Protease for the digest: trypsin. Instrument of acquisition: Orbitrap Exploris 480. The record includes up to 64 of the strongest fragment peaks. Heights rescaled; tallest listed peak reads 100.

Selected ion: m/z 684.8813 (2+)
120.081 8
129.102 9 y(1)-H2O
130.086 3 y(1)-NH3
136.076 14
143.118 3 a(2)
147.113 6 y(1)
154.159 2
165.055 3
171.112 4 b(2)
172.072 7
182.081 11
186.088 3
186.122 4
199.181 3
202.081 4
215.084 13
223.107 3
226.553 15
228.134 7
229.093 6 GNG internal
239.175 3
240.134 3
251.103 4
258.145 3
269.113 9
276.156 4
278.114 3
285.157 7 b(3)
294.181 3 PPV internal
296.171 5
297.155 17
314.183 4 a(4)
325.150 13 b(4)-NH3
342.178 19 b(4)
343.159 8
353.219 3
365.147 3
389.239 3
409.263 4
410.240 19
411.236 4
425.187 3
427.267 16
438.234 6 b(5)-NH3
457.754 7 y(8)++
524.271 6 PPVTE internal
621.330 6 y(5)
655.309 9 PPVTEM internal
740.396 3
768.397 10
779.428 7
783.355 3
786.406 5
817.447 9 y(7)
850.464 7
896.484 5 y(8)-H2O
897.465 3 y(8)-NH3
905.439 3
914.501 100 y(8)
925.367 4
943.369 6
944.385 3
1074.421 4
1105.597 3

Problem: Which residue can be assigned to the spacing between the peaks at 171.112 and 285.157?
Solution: The residue matching the gap of 114.045 is asparagine (N), residue mass 114.043.

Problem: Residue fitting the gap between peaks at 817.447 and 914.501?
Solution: The step is 97.054; proline (P) has residue mass 97.053 and matches it.

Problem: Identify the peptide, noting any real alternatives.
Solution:
1. LGNGIPPVTEMLK: 99%

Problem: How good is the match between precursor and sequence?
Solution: Calc. m/z 684.8814, error -0.2 ppm.

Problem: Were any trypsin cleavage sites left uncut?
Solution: No, none.

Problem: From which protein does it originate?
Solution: Cytosine deaminase-like metal-dependent hydrolase (Ferpe_0759, H9UBI4), residues 259 to 271.

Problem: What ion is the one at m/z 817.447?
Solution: m/z 817.447 is y(7): the last 7 residues (PVTEMLK), charge 1+.